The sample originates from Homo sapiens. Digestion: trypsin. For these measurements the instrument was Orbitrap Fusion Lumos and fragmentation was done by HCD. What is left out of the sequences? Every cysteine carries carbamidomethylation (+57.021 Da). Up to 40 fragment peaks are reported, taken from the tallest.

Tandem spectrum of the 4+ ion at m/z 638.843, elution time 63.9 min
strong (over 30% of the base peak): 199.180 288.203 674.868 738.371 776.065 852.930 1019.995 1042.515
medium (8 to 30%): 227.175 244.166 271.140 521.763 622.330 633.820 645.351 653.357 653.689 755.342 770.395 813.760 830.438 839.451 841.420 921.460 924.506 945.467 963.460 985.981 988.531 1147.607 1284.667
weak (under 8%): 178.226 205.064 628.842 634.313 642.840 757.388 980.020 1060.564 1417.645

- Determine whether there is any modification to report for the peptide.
  Yes, the peptide has a diglycine remnant of ubiquitin on K4.

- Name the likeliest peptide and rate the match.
  IIIK(+114.04)EHPVIESHPDNALEDLR
Reliability: very strong
Alternatives: none

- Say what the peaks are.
  288.203 y(2)
645.351 y(5)
830.438 y(7)
945.467 y(8)
1042.515 y(9)
521.763 y(9)++
852.930 y(15)++
921.460 y(16)++
985.981 y(17)++
738.371 y(18)+++
776.065 y(19)+++
813.760 y(20)+++
227.175 b(2)
199.180 a(2)
622.330 int IK(+114.04)EH

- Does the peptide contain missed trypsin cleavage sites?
  No.

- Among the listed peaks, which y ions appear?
  y2, y5, y7, y8, y9, y15, y16, y17, y18, y19 and y20.

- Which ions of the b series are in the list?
  b2.

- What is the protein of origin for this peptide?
  NEDD8-activating enzyme E1 regulatory subunit (NAE1, Q13564), residues 164 to 184.